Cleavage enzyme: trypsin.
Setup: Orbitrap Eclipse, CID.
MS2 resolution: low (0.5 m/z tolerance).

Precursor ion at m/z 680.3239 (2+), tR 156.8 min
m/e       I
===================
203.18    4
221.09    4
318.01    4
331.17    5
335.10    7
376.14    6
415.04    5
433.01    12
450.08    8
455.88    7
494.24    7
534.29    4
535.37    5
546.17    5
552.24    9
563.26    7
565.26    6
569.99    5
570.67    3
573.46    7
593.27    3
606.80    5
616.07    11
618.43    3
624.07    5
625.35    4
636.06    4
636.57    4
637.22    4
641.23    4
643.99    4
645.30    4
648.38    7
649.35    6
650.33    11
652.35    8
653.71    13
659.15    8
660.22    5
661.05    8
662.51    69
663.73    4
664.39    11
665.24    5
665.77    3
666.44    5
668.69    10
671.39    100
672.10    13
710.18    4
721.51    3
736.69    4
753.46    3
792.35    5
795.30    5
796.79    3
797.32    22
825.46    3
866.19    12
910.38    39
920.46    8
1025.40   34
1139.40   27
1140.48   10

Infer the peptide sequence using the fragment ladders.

In neutral form, the 2+ precursor at m/z 680.3239 has a mass of 1358.633 Da.

y ladder as read from the C-terminus, with water plus a proton (19.018) as the base:
y? 221.09: +202.07 = a gap, perhaps A + M, or D + S, or T + T
y? 335.10: +114.01 = N
y? 450.08: +114.98 = D
y? 563.26: +113.18 = L/I
y? 710.18: +146.92 = F
The last y ion falls 649.46 short of MH+, which corresponds to residues left unassigned

b ions, from the N-terminus, starting at a proton (1.007):
b1 331.17: +330.16 = T with the terminal +229.16
b3 535.37: +204.20 = a gap, perhaps F + G, or G + M(+15.99)
b4 650.33: +114.96 = D
b5 797.32: +146.99 = F
b6 910.38: +113.06 = L/I
b7 1025.40: +115.02 = D
b8 1139.40: +114.00 = N
Gap from the last b ion to MH+ - H2O: 202.23 = a gap, perhaps A + M, or D + S, or T + T

Partial sequence: (tmt)-T[204.20]DFLDN[202.07]. Leu and Ile weigh the same, so both are written L.

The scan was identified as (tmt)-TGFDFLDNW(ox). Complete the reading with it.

The gap of 204.20 is GF, calculated 204.090.
The gap of 202.07 is W(ox), calculated 202.074.
Whole peptide: calculated 1358.635 Da, measured 1358.633.

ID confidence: fairly confident
Labelled peaks: precursor-H2O++ (671.39), b_6 (910.38), b_7 (1025.40), b_8 (1139.40), b_5 (797.32), precursor-NH3++ (672.10), y_3-NH3 (433.01), b_4 (650.33), b_8 isotope (1140.48), y_3 (450.08), y_2 (335.10), y_4 (563.26), b_1 (331.17), y_4-NH3 (546.17), b_3 (535.37), y_1 (221.09), y_2-NH3 (318.01), y_5 (710.18)